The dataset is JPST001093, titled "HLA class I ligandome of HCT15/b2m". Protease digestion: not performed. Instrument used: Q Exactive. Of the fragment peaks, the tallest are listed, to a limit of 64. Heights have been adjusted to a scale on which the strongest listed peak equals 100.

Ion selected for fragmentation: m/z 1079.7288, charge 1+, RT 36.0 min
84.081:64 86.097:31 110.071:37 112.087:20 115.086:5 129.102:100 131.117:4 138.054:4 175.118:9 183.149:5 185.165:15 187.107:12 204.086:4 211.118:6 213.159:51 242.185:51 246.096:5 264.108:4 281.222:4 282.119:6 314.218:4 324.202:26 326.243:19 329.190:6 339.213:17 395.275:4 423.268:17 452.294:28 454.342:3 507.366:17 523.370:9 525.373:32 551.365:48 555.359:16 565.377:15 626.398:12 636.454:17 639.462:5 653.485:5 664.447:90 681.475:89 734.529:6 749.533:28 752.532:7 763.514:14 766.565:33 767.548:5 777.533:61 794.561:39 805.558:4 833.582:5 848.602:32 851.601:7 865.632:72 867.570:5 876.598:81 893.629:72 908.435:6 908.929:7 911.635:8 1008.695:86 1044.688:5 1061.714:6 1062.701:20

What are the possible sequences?
VLLKARLVPA
Certainty: almost certain, 99%
Other contenders: n/a

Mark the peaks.
ion	m/z
b6-NH3	664.447
b6	681.475
b8-NH3	876.598
b8	893.629
a8	865.632
imm. K-NH3	84.081
b7-NH3	777.533
b2	213.159
internal LK	242.185
b7	794.561
a7	766.565
b5	525.373
imm. L/I	86.097
imm. R-NH3	112.087
prec-NH3	1062.701
b3	326.243
b5-H2O	507.366
y5	555.359
a2	185.165
y2	187.107
y6	626.398
prec-H2O	1061.714
a6	653.485
y8	867.570
b4	454.342

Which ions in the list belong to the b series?
b2, b3, b4, b5, b6, b7 and b8.

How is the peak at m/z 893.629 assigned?
The ion observed at m/z 893.629 is b8. It represents the first 8 residues (VLLKARLV), charge 1+.

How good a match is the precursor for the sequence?
That is an error of -1.0 ppm, since the calculated m/z is 1079.7299.

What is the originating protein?
Protein FAM171B (FAM171B, Q6P995), residues 19 to 28.